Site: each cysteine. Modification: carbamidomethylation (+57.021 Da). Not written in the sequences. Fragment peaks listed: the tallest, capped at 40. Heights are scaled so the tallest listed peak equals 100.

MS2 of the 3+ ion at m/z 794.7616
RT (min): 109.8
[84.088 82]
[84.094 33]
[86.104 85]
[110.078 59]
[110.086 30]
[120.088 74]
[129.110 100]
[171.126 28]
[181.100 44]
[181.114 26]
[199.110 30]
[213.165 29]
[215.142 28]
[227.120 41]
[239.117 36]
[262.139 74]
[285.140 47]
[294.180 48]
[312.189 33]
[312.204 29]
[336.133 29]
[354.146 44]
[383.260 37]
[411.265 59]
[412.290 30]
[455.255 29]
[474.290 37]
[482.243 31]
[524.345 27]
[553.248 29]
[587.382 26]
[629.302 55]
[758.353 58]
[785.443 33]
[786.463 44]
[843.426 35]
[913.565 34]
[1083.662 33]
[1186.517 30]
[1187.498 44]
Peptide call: KDTHFEIEADIGLKPTIVLDK
Confidence in the match: 0.90
Mass error: -8.9 ppm
Explained intensity: 34%
Cleavages seen: 9 of 20
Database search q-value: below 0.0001
Protein match: Trigger factor (tig, P56420)
Location: 101-121
Order not fixed by the main ion series: K1-H4, I7-D10, G12-L13, K14-T16, V18-L19, D20-K21
Explained peaks: [(262.139, "y(2)"), (411.265, "int PTIV"), (758.353, "b(6)"), (629.302, "b(5)"), (294.180, "int PTI-H2O"), (474.290, "y(4)"), (913.565, "y(8)"), (312.189, "int PTI"), (1083.662, "y(10)"), (482.243, "b(4)"), (1186.517, "b(10)"), (412.290, "int IGLK"), (524.345, "int PTIVL"), (587.382, "y(5)")]

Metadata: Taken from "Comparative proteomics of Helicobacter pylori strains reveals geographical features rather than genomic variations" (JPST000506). The study profiles the whole proteomes of 7 Helicobacter pylori strains by LC-MS/MS. It searches the data against a non-redundant tryptic peptide database built from 52 sequenced H. pylori genomes, so that strains without a sequenced genome can also be analysed. Strains are clustered by proteome profile and compared with genome-based clustering, and phosphorylation sites are identified. Cleaved with trypsin.